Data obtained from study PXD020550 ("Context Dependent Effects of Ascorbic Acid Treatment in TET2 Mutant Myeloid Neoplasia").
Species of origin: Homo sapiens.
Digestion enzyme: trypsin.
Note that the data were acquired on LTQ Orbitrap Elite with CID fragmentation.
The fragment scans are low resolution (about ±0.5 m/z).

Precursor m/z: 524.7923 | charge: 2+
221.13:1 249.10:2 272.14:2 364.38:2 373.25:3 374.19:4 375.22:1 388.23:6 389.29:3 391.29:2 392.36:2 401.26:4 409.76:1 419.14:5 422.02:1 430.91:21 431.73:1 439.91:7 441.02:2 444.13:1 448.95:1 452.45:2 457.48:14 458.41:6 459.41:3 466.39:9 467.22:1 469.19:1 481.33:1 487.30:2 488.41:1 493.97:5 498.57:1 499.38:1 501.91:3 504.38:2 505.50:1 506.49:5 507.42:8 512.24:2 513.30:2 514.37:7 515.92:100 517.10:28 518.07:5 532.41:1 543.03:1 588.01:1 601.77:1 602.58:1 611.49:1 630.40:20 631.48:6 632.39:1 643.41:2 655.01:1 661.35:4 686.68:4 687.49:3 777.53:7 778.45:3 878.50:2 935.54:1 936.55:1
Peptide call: LGTFLENRV
Conf.: 99%
Molecular formula: C47H77N13O14
Monoisotopic mass: 1047.5713 Da
Precursor mass error: -1.2 ppm
Explained intensity: 65%
Cleavages seen: 5 of 8
Protein match: Histone acetyltransferase p300 (EP300, Q09472)
Specificity: one end was not made by the enzyme
Residues whose order the peaks leave open: L1-G2, L5-E6, N7-R8
Fragment annotation:
- 388.23: y3
- 630.40: y5
- 777.53: y6
- 878.50: y7
- 439.91: y7++
- 272.14: b3
- 419.14: b4
- 661.35: b6
- 466.39: b8++
- 430.91: y7-H2O++
- 401.26: b4-H2O
- 514.37: b5-H2O
- 643.41: b6-H2O
- 457.48: b8-H2O++
- 391.29: a4
- 515.92: parent-H2O++
- 631.48: y5 13C
- 778.45: y6 13C